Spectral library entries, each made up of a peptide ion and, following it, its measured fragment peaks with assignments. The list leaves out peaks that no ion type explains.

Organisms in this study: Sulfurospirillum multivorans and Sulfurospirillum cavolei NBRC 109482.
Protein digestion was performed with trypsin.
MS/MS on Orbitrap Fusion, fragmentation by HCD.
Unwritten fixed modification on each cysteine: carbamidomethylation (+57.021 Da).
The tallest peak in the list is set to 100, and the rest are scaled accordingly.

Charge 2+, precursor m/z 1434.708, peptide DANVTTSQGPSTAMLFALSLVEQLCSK
301.114|80 = b3;
372.188|28 = a4;
394.176|51 = y3;
400.183|64 = b4;
501.231|35 = b5;
507.259|28 = y4;
584.267|50 = b6-H2O;
764.360|100 = y6;
857.361|24 = b9-NH3;
863.428|87 = y7;
874.393|26 = b9;
976.515|39 = y8;
1063.546|100 = y9;
1176.634|46 = y10;
1247.666|83 = y11;
1394.734|54 = y12;
1638.871|25 = y14;
1709.899|23 = y15
Match confidence: very strong, 99%

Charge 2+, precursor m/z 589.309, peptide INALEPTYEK
129.102|11 = y1-H2O;
130.086|5 = y1-NH3;
136.076|7 = immonium Y;
147.113|10 = y1;
157.134|5 = int AL-CO;
158.092|6 = int NA-CO;
185.128|5 = int AL;
186.087|8 = int NA;
199.108|4 = int PT;
200.139|10 = a2;
211.108|14 = b2-NH3;
228.134|59 = b2;
243.134|4 = int LE;
258.145|4 = y2-H2O;
276.155|6 = y2;
282.145|8 = b3-NH3;
299.171|43 = b3;
344.160|5 = int PTY-H2O;
362.171|5 = int PTY;
428.214|5 = int NALE;
439.219|14 = y3;
491.214|13 = int EPTY;
540.267|6 = y4;
619.309|8 = y5-H2O;
637.320|100 = y5;
748.352|33 = y6-H2O;
766.363|38 = y6;
879.447|37 = y7;
950.484|60 = y8;
1047.500|5 = y9-NH3;
1064.527|31 = y9
Match confidence: very strong, 99%